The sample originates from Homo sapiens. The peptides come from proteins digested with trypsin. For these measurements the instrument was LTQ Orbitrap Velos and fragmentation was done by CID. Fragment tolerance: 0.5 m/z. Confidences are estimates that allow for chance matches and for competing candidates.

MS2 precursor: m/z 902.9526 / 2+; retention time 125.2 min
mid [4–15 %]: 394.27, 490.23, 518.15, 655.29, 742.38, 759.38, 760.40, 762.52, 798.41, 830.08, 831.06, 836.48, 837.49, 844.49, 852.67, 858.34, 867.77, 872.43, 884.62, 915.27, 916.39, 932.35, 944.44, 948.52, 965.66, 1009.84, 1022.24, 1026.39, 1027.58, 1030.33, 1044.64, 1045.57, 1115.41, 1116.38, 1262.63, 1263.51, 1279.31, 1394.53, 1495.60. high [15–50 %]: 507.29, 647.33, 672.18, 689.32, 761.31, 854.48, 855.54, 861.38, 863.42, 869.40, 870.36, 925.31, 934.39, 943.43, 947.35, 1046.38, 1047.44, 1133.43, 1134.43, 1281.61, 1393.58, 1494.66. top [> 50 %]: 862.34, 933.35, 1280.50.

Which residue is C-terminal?
The residue is arginine (R).

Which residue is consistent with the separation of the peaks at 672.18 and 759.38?
The match is serine (S): gap 87.20, residue mass 87.03.

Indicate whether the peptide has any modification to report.
Yes, it bears oxidation on M13 and a heavy SILAC label on R15.

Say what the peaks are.
862.34,y6
933.35,y7
1280.50,y10
1133.43,y9
761.31,y5
1046.38,y8
1281.61,y10 isotope
934.39,y7 isotope
863.42,y6 isotope
1494.66,y12
1134.43,y9 isotope
854.48,b8-H2O
943.43,b9
507.29,b5-H2O
647.33,y4
1047.44,y8 isotope
672.18,b6
1393.58,y11
855.54,b8-H2O isotope
1495.60,y12 isotope
1116.38,y9-NH3
1026.39,b10-H2O
915.27,y7-H2O
518.15,y3
1115.41,y9-H2O
872.43,b8
1027.58,b10-H2O isotope
944.44,b9 isotope
655.29,b6-NH3
1394.53,y11 isotope
759.38,b7
742.38,b7-NH3

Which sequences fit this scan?
NPVTIFSLATNEM[Oxidation]WR[Label:13C(6)15N(4)]
Estimated confidence: 0.99

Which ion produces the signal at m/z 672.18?
Ion b6 is the peak at m/z 672.18: the first 6 residues (NPVTIF), charge 1+.

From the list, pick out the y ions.
y3, y4, y5, y6, y7, y8, y9, y10, y11 and y12.

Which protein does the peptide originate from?
Single-stranded DNA-binding protein, mitochondrial (SSBP1, Q04837), residues 52 to 66.

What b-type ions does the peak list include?
b6, b7, b8 and b9.